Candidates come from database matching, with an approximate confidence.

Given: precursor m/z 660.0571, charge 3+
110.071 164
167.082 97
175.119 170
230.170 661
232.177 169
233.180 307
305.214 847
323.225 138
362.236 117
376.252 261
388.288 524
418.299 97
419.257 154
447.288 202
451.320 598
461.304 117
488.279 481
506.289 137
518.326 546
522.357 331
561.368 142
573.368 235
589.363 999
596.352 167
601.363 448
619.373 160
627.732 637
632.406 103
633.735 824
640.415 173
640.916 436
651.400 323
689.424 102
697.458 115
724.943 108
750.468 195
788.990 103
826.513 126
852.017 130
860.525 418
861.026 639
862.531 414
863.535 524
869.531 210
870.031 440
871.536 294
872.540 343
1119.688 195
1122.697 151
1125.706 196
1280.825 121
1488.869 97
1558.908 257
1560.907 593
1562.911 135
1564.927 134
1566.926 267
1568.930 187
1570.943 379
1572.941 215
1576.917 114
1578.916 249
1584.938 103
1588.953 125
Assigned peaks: intact tag 305.21 | b1 362.24 | b2 419.26 | y1 451.32 | b3-H3PO4 488.28 | y2 522.36 | b4-H3PO4 601.36 | y6++ 640.42 | y3 651.40 | y4 750.47
Peptide matches:
#1 [+304.2071]-GGS[+79.9663]LPK[+304.2071]VEAK[+304.2071]	0.99
PTMs: a TMTpro tag on the N-terminus, phosphorylation on S3, a TMTpro tag on K6 and a TMTpro tag on K10
Formula: C67[13C]21H152N15[15N]6O26P
Monoisotopic mass: 1977.1482 Da
Precursor mass error: +0.7 ppm
Intensity explained: 20%
Cleavages seen: 7 of 9
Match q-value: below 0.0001
Source protein: Nucleophosmin (NPM1, P06748)
Taxon: Homo sapiens
Observed mass: 1977.149 Da

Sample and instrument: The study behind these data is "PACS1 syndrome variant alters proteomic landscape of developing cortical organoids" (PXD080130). Sample: Homo sapiens. Sample conditions: material: cortical organoids. Digestion enzyme: trypsin. Tandem mass spectra were obtained on Orbitrap Fusion Lumos by means of HCD fragmentation.